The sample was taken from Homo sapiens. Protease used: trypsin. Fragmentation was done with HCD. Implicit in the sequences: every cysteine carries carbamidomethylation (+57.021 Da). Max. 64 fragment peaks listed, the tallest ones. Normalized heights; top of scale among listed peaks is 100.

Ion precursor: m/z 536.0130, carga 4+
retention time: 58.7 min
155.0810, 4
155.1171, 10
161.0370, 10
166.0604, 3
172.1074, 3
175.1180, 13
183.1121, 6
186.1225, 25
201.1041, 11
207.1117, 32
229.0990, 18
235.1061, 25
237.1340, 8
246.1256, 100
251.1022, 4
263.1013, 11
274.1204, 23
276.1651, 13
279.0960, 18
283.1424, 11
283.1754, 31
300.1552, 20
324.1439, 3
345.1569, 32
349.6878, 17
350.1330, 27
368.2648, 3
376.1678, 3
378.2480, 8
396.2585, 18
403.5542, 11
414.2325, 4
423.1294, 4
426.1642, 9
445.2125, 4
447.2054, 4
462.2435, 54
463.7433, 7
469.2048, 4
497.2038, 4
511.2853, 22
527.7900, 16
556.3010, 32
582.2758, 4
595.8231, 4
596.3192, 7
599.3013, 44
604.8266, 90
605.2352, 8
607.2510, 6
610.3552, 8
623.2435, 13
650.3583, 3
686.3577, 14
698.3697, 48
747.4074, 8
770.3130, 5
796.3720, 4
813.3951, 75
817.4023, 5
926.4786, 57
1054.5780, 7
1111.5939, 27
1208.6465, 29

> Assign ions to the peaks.
mz,ion
175.1180,y(1) +R
276.1651,y(2) +T
462.2435,y(3) +W
599.3013,y(4) +H
300.1552,y(4)++
698.3697,y(5) +V
349.6878,y(5)++
813.3951,y(6) +D
926.4786,y(7) +I
463.7433,y(7)++
1054.5780,y(8) +K
527.7900,y(8)++
1111.5939,y(9) +G
556.3010,y(9)++
1208.6465,y(10) +P
604.8266,y(10)++
403.5542,y(10)+++
686.3577,y(11)++ +Y
817.4023,y(13)++ +DF
274.1204,b(2) +CL
345.1569,b(3) +A
623.2435,b(5) +YD
770.3130,b(6) +F
445.2125,y(3)-NH3
582.2758,y(4)-NH3
796.3720,y(6)-NH3
595.8231,y(10)-H2O++
596.3192,y(10)-NH3++
605.2352,b(5)-H2O
246.1256,a(2)
155.0810,PG internal
186.1225,GK internal
207.1117,AY-CO internal
235.1061,AY internal
237.1340,VH internal
251.1022,YD-CO internal
263.1013,DF internal
279.0960,YD internal
283.1754,PGK internal
324.1439,HW internal
350.1330,AYD internal
396.2585,PGKI internal
414.2325,GKID internal
426.1642,YDF internal
497.2038,AYDF internal
511.2853,PGKID internal
610.3552,PGKIDV internal

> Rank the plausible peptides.
CLAYDFYPGKIDVHWTR
Confidence: 99%

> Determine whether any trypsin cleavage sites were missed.
1 missed, following K10.